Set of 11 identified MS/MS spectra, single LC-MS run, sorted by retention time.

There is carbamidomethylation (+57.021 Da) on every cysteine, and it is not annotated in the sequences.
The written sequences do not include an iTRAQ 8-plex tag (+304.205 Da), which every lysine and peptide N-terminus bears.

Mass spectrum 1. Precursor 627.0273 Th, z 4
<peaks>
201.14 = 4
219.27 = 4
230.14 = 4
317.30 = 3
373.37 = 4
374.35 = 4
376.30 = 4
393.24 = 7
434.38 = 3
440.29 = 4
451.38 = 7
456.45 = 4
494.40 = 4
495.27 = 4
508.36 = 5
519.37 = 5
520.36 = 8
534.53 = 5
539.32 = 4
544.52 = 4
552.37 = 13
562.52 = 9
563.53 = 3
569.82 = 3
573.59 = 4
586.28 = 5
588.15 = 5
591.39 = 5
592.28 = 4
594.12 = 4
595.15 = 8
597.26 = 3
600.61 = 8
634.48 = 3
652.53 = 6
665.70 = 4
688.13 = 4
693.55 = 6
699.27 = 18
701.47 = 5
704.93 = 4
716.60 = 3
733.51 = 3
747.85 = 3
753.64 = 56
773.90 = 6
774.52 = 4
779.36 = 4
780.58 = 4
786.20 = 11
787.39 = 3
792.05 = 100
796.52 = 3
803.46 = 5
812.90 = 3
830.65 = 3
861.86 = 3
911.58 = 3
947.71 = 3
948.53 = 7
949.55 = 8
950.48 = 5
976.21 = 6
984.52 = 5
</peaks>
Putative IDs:
1. SQGGYDRYSGGNYRDNYDN, confident
Chemical formula: C98[13C]7H149N32[15N]O39
Theoretical neutral mass: 2504.0896 Da
Cleavages seen: 5 of 18
Protein match: RNA-binding protein 3 (Rbm3, Q925G0)
Position in protein: 137-155
Precursor neutral mass: 2504.080 Da
Stretches of unproven order: S1-Q2, Y5-N16
Annotated peaks: b2 at 520.36, b4 at 634.48, b16^3 at 699.27, b17^3 at 753.64, b18^3 at 792.05

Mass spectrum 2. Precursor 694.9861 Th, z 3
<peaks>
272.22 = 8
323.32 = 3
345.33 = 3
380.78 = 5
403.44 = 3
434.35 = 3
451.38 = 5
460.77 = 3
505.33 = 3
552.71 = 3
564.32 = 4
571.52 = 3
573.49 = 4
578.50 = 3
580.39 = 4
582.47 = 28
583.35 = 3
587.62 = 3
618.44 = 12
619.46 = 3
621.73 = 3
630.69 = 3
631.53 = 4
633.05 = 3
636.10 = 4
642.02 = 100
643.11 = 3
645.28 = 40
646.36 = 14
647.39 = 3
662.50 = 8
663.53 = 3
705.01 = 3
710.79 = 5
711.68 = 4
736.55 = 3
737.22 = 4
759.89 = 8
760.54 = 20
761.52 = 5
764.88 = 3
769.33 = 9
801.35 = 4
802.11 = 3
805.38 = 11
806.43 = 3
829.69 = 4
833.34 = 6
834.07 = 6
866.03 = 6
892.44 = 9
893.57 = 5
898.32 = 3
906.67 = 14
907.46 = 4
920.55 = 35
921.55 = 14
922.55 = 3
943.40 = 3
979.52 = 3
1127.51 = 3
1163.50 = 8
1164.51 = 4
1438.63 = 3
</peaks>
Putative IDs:
1. EALAACPSSSCPEM[Oxidation]PR, confident
Chemical formula: C77[13C]7H139N24[15N]O30S3
Theoretical neutral mass: 2081.9487 Da
Cleavages seen: 10 of 15
Protein match: GH3 domain containing (Ghdc, D3ZX06)
Position in protein: 495-510
Precursor neutral mass: 2081.936 Da
Stretches of unproven order: P7-S8, P12-M14, P15-R16
Annotated peaks: y2 at 272.22, y5 at 645.28, y5^2 at 323.32, y6 at 805.38, y7 at 892.44, y8 at 979.52, y10 at 1163.50, y10^2 at 582.47, y11^2 at 662.50, b1 at 434.35, b2 at 505.33, b3 at 618.44, b5 at 760.54, b6 at 920.55, b11 at 1438.63, b14^2 at 906.67, b3 13C at 619.46, y5 13C at 646.36, b5 13C at 761.52, y6 13C at 806.43, y7 13C at 893.57, b6 13C at 921.55, y10 13C at 1164.51

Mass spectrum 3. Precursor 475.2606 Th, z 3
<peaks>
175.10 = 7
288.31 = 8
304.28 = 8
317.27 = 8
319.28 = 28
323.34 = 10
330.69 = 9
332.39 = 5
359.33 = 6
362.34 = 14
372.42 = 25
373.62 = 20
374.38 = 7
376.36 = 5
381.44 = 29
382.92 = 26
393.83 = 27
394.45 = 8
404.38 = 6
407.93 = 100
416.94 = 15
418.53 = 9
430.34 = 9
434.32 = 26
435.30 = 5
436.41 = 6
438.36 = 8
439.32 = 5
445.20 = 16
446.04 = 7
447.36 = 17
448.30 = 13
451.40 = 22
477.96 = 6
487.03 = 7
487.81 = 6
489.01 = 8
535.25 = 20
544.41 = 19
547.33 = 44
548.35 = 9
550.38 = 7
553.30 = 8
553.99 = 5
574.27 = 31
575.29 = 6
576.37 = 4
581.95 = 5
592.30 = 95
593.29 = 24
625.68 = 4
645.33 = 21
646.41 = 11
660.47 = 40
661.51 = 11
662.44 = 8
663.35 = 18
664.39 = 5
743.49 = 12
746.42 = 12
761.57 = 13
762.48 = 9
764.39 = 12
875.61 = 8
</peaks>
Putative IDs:
1. ELLTAGSEGSR, confident
Chemical formula: C52[13C]7H102N17[15N]O22
Theoretical neutral mass: 1422.7621 Da
Cleavages seen: 10 of 10
Protein match: RCG49180 (Nopchap1, A6IFG8)
Position in protein: 28-38
Precursor neutral mass: 1422.760 Da
Stretches of unproven order: none
Annotated peaks: y1 at 175.10, y3 at 319.28, y4 at 448.30, y5 at 535.25, y6 at 592.30, y7 at 663.35, y7^2 at 332.39, y8 at 764.39, y8^2 at 382.92, b1 at 434.32, b2 at 547.33, b3 at 660.47, b4 at 761.57, b5^2 at 416.94, b7^2 at 489.01, b8^2 at 553.30, b9^2 at 581.95, y7-H2O at 645.33, y8-H2O at 746.42, b4-H2O at 743.49, b5-H2O^2 at 407.93, b6-H2O^2 at 436.41, b8-H2O^2 at 544.41, y9-H2O^2 or y4-H2O at 430.34, b1 13C at 435.30, b2 13C at 548.35, y6 13C at 593.29, y7-H2O 13C at 646.41, b3 13C at 661.51, y7 13C at 664.39

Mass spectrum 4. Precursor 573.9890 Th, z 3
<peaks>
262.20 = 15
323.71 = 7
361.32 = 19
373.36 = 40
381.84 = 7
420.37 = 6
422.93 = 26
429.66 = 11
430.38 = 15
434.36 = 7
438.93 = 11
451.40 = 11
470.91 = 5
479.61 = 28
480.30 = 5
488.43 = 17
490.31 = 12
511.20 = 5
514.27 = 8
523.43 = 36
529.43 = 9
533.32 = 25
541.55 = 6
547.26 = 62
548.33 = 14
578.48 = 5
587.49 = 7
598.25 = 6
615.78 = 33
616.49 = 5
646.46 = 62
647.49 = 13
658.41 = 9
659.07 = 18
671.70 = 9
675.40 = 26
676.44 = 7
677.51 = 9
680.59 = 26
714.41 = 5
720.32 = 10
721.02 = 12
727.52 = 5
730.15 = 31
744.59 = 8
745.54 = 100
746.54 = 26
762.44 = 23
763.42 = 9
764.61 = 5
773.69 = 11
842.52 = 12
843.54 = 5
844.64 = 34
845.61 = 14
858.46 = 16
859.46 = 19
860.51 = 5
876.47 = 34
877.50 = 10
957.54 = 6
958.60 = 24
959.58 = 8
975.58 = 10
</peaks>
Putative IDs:
1. EVLVVNSQGEVSR, confident
Chemical formula: C66[13C]7H126N21[15N]O25
Theoretical neutral mass: 1718.9470 Da
Cleavages seen: 12 of 12
Protein match: Bromodomain PHD finger transcription factor (Bptf, A0A8I5ZVH2)
Position in protein: 823-835
Precursor neutral mass: 1718.945 Da
Stretches of unproven order: none
Annotated peaks: y2 at 262.20, y3 at 361.32, y4 at 490.31, y5 at 547.26, y6 at 675.40, y7 at 762.44, y7^2 at 381.84, y8 at 876.47, y8^2 at 438.93, y9 at 975.58, y9^2 at 488.43, b1 at 434.36, b2 at 533.32, b3 at 646.46, b4 at 745.54, b5 at 844.64, b6 at 958.60, b7^2 at 523.43, b8^2 at 587.49, b9^2 at 615.78, b10^2 at 680.59, b11^2 at 730.15, b12^2 at 773.69, y6-NH3 at 658.41, y8-H2O at 858.46, y8-NH3 at 859.46, y9-H2O at 957.54, b4-H2O at 727.52, b6-H2O^2 at 470.91, b8-H2O^2 at 578.48, b11-H2O^2 at 721.02, y5 13C at 548.33, b3 13C at 647.49, y6 13C at 676.44, b4 13C at 746.54, y7 13C at 763.42, b5 13C at 845.61, y8-NH3 13C at 860.51, y8 13C at 877.50, b6 13C at 959.58

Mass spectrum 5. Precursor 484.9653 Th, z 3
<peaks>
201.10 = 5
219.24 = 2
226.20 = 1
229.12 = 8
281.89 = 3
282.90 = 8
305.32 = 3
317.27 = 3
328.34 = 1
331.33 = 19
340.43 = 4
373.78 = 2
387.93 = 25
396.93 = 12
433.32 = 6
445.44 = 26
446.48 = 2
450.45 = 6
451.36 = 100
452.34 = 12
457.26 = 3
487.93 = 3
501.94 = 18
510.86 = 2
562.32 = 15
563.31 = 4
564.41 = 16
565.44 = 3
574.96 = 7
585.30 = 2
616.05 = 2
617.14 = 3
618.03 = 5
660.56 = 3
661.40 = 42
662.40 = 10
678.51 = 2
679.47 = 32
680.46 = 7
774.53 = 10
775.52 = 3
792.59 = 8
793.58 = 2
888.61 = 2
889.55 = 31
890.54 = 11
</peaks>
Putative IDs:
1. QEVIDIK, confident
Chemical formula: C51[13C]14H113N15[15N]2O19
Theoretical neutral mass: 1451.8809 Da
Cleavages seen: 5 of 6
Protein match: Endoplasmic reticulum aminopeptidase 1 (Erap1, Q9JJ22)
Position in protein: 501-507
Precursor neutral mass: 1451.874 Da
Stretches of unproven order: Q1-E2
Annotated peaks: y1 at 451.36, y2 at 564.41, y2^2 at 282.90, y3 at 679.47, y3^2 at 340.43, y4 at 792.59, y4^2 at 396.93, b2 at 562.32, b3 at 661.40, b4 at 774.53, b5 at 889.55, b5^2 at 445.44, b3^2 or y3-H2O^2 at 331.33, b4^2 or y4-H2O^2 at 387.93, b6^2 or y6-H2O^2 at 501.94, y1 13C at 452.34, b2 13C at 563.31, y2 13C at 565.44, y3 13C at 680.46, y4 13C at 793.58, b5 13C at 890.54

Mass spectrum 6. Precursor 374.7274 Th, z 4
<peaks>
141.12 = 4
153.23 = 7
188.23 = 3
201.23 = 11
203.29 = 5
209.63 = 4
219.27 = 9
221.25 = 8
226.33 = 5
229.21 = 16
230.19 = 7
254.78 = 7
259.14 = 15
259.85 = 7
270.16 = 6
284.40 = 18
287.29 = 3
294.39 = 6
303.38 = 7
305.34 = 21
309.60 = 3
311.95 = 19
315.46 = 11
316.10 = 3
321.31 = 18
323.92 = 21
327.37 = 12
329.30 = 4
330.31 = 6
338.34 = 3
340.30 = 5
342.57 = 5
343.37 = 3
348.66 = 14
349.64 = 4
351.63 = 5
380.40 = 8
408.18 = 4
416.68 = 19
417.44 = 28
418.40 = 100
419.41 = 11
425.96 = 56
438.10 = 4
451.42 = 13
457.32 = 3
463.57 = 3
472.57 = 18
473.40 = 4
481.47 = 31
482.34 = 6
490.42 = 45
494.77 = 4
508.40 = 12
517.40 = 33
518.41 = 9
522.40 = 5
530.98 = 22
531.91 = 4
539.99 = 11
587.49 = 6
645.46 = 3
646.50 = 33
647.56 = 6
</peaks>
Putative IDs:
1. LVEIDNGK, confident
Chemical formula: C52[13C]14H114N16[15N]2O20
Theoretical neutral mass: 1494.8867 Da
Cleavages seen: 7 of 7
Precursor neutral mass: 1494.880 Da
Stretches of unproven order: none
Annotated peaks: y1 at 451.42, y2 at 508.40, y3^2 at 311.95, y5^2 at 425.96, y7^2 at 539.99, b1 at 418.40, b2 at 517.40, b3 at 646.50, b4^2 at 380.40, y6-H2O^2 at 481.47, y7-H2O^2 at 530.98, y6^2 or y2-H2O at 490.42, b1 13C at 419.41, b2 13C at 518.41, b3 13C at 647.56

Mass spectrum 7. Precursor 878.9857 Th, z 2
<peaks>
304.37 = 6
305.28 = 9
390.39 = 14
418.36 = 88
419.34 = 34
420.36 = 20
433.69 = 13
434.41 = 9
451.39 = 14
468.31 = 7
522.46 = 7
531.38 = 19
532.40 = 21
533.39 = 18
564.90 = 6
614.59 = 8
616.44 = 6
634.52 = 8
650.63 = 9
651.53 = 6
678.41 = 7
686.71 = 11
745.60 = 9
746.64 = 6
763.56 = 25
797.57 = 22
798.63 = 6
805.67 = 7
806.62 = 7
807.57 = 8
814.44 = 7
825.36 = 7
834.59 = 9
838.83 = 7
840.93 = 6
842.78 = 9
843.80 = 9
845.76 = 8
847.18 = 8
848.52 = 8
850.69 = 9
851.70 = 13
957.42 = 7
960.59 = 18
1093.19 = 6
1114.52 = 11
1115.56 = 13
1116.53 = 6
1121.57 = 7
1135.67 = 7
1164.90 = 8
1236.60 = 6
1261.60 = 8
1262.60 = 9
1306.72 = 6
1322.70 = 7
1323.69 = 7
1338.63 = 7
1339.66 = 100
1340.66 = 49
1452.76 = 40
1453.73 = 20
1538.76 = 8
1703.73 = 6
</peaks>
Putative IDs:
1. LPNSEDFQAK, confident
Chemical formula: C64[13C]14H125N19[15N]2O24
Theoretical neutral mass: 1755.9617 Da
Cleavages seen: 6 of 9
Protein match: Similar to UV radiation resistance associated, isoform CRA_d (Uvrag, A6I6F4)
Position in protein: 345-354
Precursor neutral mass: 1755.957 Da
Stretches of unproven order: P2-N3, S4-D6
Annotated peaks: y1 at 451.39, y2 at 522.46, y3 at 650.63, y4 at 797.57, y7^2 at 564.90, y9 at 1339.66, b1 at 418.36, b6 at 960.59, b9 at 1306.72, y1-NH3 at 434.41, y9-NH3 at 1322.70, a1 at 390.39, b1 13C at 419.34, y4 13C at 798.63, y9-NH3 13C at 1323.69, y9 13C at 1340.66

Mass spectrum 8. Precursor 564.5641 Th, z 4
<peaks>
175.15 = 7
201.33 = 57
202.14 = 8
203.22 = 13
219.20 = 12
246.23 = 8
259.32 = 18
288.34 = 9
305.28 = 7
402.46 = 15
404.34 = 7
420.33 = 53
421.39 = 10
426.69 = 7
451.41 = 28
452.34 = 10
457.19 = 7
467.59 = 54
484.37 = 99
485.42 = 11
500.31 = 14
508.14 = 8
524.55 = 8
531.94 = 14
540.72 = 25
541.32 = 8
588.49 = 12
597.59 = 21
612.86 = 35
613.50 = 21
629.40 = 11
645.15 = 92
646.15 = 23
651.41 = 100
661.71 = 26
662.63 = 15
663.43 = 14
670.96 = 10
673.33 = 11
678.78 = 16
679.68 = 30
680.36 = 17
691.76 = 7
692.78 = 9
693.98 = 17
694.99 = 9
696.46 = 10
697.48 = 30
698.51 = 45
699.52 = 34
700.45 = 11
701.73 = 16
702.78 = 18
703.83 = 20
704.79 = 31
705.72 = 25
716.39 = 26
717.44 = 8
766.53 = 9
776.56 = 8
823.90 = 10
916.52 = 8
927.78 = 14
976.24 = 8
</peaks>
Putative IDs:
1. DKDLIESLSEDRAR, confident
Chemical formula: C81[13C]14H163N27[15N]2O33
Theoretical neutral mass: 2254.2378 Da
Cleavages seen: 10 of 13
Protein match: RB1-inducible coiled-coil protein 1 (Rb1cc1, D3ZHK4)
Position in protein: 1360-1373
Precursor neutral mass: 2254.227 Da
Stretches of unproven order: S7-E10
Annotated peaks: y1 at 175.15, y2 at 246.23, y4^2 at 259.32, y8^2 at 467.59, y9^2 at 531.94, y10^2 at 588.49, y11^2 at 645.15, y12^2 at 702.78, y13^3 at 612.86, b1 at 420.33, b2^2 at 426.69, b3^2 at 484.37, b5^2 at 597.59, b11^2 at 927.78, b12^3 at 670.96, y4-NH3 at 500.31, y5-NH3 at 629.40, y6-NH3 at 716.39, b1 13C at 421.39, y6-NH3 13C at 717.44

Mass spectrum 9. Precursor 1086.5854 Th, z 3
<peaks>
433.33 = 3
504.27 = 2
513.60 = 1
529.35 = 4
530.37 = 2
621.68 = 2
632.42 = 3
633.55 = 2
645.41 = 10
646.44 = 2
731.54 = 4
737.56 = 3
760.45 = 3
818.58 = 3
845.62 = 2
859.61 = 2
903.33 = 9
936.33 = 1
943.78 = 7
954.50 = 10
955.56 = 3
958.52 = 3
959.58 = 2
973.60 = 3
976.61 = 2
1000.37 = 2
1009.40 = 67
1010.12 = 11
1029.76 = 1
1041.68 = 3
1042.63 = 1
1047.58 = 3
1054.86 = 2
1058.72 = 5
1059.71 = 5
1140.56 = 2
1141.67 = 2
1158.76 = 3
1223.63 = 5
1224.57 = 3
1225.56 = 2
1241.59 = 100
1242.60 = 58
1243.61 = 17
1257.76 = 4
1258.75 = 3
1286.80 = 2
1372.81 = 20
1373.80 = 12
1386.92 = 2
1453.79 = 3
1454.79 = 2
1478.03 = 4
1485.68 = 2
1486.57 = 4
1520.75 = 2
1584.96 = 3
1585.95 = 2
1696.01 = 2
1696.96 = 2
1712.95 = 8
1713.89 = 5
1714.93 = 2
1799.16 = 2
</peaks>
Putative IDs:
1. QAQVNLTVVDKPDPPAGTPCASDIR, confident
Chemical formula: C126[13C]14H233N39[15N]2O45S
Theoretical neutral mass: 3256.7335 Da
Cleavages seen: 12 of 24
Protein match: Myosin light chain kinase, smooth muscle (Mylk, D3ZFU9)
Position in protein: 1363-1387
Precursor neutral mass: 3256.734 Da
Stretches of unproven order: L6-V8, P12-D13, A16-T18, P19-R25
Annotated peaks: y7 at 818.58, y10 at 1047.58, y12 at 1241.59, y12^2 at 621.68, y14 at 1453.79, y15^2 at 943.78, b1 at 433.33, b2 at 504.27, b3 at 632.42, b4 at 731.54, b5 at 845.62, b8 at 1158.76, b9 at 1257.76, b10 at 1372.81, b11^2 at 903.33, b13^2 at 1009.40, y12-H2O at 1223.63, b8-H2O at 1140.56, b8-H2O 13C at 1141.67, y12-H2O 13C at 1224.57, y12 13C at 1242.60, b9 13C at 1258.75, b10 13C at 1373.80, y14 13C at 1454.79

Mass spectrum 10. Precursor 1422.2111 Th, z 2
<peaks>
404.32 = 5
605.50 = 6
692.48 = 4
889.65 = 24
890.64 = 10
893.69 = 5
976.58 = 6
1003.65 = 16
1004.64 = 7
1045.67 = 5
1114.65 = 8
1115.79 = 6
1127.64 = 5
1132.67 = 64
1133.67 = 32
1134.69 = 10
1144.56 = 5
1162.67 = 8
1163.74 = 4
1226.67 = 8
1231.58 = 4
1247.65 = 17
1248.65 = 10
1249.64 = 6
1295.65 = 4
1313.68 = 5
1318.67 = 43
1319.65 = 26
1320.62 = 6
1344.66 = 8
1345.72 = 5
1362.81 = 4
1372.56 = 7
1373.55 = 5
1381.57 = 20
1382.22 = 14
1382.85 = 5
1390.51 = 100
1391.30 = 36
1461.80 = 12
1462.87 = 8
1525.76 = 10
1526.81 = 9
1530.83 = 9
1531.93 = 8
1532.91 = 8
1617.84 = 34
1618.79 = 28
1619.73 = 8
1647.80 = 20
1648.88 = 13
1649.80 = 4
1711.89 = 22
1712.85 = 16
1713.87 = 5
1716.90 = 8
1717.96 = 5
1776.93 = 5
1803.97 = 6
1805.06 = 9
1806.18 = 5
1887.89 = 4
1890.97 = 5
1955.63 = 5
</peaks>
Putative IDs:
1. VSNSGGSM[Oxidation]SVSLVADENPFAQSALR, confident
Chemical formula: C112[13C]7H195N34[15N]O43S
Theoretical neutral mass: 2842.4074 Da
Cleavages seen: 12 of 24
Protein match: Gelsolin (Gsn, Q68FP1)
Position in protein: 301-325
Precursor neutral mass: 2842.408 Da
Stretches of unproven order: S2-N3, G5-M8, L12-V13, P18-R25
Annotated peaks: y8 at 889.65, y9 at 1003.65, y10 at 1132.67, y11 at 1247.65, y12 at 1318.67, y14 at 1530.83, y15 at 1617.84, y16 at 1716.90, y17 at 1803.97, b1 at 404.32, b3 at 605.50, b4 at 692.48, b9 at 1127.64, b10 at 1226.67, b11 at 1313.68, b13 at 1525.76, b15 at 1711.89, y10-H2O at 1114.65, b11-H2O at 1295.65, y8 13C at 890.64, y9 13C at 1004.64, y10-H2O 13C at 1115.79, y10 13C at 1133.67, y11 13C at 1248.65, y12 13C at 1319.65, b13 13C at 1526.81, y14 13C at 1531.93, y15 13C at 1618.79, b15 13C at 1712.85, y16 13C at 1717.96

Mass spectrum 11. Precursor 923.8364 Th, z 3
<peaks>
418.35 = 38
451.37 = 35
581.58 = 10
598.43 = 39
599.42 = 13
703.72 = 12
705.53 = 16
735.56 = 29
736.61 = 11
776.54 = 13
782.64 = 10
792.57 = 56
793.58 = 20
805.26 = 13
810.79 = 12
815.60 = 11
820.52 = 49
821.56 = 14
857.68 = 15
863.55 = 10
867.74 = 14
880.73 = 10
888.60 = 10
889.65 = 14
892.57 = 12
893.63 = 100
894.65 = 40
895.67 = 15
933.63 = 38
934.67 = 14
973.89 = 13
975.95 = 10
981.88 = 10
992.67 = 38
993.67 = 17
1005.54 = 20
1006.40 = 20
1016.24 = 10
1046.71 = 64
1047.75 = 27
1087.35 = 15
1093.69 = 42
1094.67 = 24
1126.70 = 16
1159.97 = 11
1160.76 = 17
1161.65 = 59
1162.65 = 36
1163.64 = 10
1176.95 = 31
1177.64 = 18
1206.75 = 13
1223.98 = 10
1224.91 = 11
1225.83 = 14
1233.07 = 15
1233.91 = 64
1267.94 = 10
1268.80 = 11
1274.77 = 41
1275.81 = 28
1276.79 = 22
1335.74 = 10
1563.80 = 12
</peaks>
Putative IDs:
1. ISAEDLIDLCELTVTGHFK, confident
Chemical formula: C109[13C]14H201N29[15N]2O38S
Theoretical neutral mass: 2768.4880 Da
Cleavages seen: 16 of 18
Precursor neutral mass: 2768.487 Da
Stretches of unproven order: S2-E4
Annotated peaks: y1 at 451.37, y2 at 598.43, y3 at 735.56, y4 at 792.57, y5 at 893.63, y6 at 992.67, y7 at 1093.69, y8 at 1206.75, y9 at 1335.74, y11^2 at 805.26, y14^2 at 975.95, y18^2 at 1176.95, b1 at 418.35, b4 at 705.53, b5 at 820.52, b6 at 933.63, b7 at 1046.71, b8 at 1161.65, b9 at 1274.77, b11 at 1563.80, b11^2 at 782.64, b13^2 at 889.65, b13-H2O^2 at 880.73, y2 13C at 599.42, y3 13C at 736.61, y4 13C at 793.58, b5 13C at 821.56, y5 13C at 894.65, b6 13C at 934.67, y6 13C at 993.67, b7 13C at 1047.75, y7 13C at 1094.67, b8 13C at 1162.65, b9 13C at 1275.81

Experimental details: This sample is of Rattus rattus origin. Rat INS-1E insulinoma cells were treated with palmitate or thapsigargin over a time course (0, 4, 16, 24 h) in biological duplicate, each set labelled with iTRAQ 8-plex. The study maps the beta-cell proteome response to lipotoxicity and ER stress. Sample details: material: INS-1E insulinoma cells; strain: INS-1E. The protein sample was treated with trypsin for digestion. Setup: LTQ Orbitrap Velos, CID. Fragment m/z values are accurate only to about 0.5.